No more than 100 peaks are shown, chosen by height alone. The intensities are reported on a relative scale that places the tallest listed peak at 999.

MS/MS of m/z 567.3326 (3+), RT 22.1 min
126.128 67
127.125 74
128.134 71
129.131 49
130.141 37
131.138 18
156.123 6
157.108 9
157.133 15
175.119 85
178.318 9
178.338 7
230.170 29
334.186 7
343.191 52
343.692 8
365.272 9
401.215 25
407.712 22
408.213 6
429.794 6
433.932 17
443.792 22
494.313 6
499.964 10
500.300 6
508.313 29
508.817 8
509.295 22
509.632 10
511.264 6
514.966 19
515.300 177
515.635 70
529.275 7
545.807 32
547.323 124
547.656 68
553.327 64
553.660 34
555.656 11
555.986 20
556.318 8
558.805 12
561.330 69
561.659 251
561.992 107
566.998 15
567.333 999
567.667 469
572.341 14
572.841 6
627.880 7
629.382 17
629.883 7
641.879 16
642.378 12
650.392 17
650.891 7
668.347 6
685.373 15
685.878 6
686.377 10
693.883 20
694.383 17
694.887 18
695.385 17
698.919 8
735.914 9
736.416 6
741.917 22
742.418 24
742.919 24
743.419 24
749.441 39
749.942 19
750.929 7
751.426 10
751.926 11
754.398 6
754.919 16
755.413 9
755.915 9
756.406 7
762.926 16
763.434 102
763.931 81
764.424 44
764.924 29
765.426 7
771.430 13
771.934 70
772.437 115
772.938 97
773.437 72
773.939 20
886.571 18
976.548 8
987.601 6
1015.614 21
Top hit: (tmt)-GK(tmt)LEEQRPER (confidence 0.99)
PTMs: a TMT 6/10/11-plex tag on the N-terminus and a TMT 6/10/11-plex tag on K2; Error: -1.3 ppm; Bonds covered: 6 of 9; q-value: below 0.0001; From protein: Translationally-controlled tumor protein (TPT1, P13693); Location: 101-110; Taxon: Homo sapiens; Neutral mass: 1698.976 Da
Fragment annotation:
| m/z | ion |
|---|---|
| 567.333 | prec+++ |
| 567.667 | prec+++ isotope |
| 561.659 | prec-NH3+++ |
| 561.992 | prec-NH3+++ isotope |
| 763.434 | b9++ |
| 175.119 | y1 |
| 763.931 | b9++ isotope |
| 127.125 | tag reporter |
| 128.134 | tag reporter |
| 561.330 | prec-H2O+++ |
| 126.128 | tag reporter |
| 343.191 | y5++ |
| 129.131 | tag reporter |
| 130.141 | tag reporter |
| 508.313 | b5++ |
| 230.170 | cleaved tag |
| 401.215 | y3 |
| 443.792 | b4++ |
| 407.712 | y6++ |
| 1015.614 | b5 |
| 131.138 | tag reporter |
| 886.571 | b4 |
| 650.392 | b7++ |
| 641.879 | b7-NH3++ |
| 685.373 | y5 |
| 572.341 | b6++ |
| 642.378 | b7-NH3++ isotope |
| 686.377 | y5 isotope |
| 157.108 | y1-H2O |
| 698.919 | b8++ |
| 508.817 | b5++ isotope |
| 343.692 | y5++ isotope |
| 334.186 | y5-H2O++ |
| 650.891 | b7++ isotope |
| 408.213 | y6++ isotope |
| 511.264 | internal EQRP |
| 668.347 | y5-NH3 |
| 572.841 | b6++ isotope |

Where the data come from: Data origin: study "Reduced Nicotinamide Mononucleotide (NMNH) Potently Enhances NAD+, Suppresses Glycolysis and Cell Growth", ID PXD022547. The sample was taken from Homo sapiens. The sample: material: cultured cells. The enzyme used for digestion was trypsin. Mass spectrometer Orbitrap Fusion Lumos, fragmentation HCD.